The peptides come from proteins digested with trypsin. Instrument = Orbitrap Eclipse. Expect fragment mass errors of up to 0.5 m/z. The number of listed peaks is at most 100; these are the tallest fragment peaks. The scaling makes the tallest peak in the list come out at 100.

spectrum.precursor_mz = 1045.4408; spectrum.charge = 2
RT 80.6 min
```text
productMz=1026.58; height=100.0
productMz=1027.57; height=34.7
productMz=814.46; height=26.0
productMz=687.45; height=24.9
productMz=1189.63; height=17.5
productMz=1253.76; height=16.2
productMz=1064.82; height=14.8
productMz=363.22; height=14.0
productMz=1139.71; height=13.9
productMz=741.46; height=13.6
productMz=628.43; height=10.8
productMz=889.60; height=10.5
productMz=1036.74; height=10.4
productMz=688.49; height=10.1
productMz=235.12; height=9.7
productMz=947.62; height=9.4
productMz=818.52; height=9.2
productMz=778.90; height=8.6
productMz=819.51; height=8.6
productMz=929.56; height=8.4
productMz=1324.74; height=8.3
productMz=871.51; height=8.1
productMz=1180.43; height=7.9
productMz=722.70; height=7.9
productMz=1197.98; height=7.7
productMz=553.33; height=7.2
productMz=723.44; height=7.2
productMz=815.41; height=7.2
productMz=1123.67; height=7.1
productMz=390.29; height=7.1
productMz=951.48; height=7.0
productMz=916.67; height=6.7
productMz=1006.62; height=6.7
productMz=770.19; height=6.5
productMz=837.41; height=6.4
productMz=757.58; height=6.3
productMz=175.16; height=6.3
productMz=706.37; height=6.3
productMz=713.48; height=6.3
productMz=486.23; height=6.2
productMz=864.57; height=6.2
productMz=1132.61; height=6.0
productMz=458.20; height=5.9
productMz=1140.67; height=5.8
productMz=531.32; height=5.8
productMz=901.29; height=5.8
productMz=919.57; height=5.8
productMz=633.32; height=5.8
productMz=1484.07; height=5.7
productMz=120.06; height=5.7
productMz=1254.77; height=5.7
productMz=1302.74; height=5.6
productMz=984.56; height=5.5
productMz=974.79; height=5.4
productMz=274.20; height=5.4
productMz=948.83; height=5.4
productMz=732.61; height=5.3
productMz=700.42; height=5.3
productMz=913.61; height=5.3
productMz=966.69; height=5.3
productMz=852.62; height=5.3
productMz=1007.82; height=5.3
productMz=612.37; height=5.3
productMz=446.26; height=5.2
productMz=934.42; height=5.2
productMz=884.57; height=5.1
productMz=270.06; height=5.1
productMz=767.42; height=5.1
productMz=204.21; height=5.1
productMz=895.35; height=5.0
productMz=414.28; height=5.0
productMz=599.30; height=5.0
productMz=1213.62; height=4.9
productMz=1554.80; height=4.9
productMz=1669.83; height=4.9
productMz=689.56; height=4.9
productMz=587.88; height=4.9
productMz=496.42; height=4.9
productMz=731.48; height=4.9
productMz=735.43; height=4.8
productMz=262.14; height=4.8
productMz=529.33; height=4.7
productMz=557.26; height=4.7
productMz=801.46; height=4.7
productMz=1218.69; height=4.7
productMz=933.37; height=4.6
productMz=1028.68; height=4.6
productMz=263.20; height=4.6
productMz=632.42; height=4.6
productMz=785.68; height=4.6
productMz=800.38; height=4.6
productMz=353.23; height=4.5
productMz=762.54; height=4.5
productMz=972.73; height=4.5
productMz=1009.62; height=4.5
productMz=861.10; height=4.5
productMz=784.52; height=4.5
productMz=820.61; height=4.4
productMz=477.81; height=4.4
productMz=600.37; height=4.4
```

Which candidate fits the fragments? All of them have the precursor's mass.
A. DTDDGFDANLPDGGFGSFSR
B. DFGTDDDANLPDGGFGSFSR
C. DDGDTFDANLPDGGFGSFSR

Answer B: DFGTDDDANLPDGGFGSFSR. How many b and y ions does each candidate match? 15 for A, 18 for B and 15 for C.

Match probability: 0.99
Explained peaks:
| m/z | ion |
|---|---|
| 1026.58 | y10 |
| 1027.57 | y10 M+1 |
| 814.46 | y8 |
| 1253.76 | y12 |
| 1139.71 | y11 |
| 1036.74 | parent-H2O²⁺ |
| 235.12 | a2 |
| 929.56 | y9 |
| 1324.74 | y13 |
| 553.33 | y5 |
| 815.41 | y8 M+1 |
| 951.48 | b9 |
| 837.41 | b8 |
| 757.58 | y7 |
| 175.16 | y1 |
| 1140.67 | y11 M+1 |
| 633.32 | b6-H2O |
| 1254.77 | y12 M+1 |
| 700.42 | y6 |
| 934.42 | b9-NH3 |
| 1554.80 | y15 |
| 1669.83 | y16 |
| 496.42 | y4 |
| 262.14 | y2 |
| 933.37 | b9-H2O |
| 263.20 | b2 |
| 1009.62 | y10-NH3 |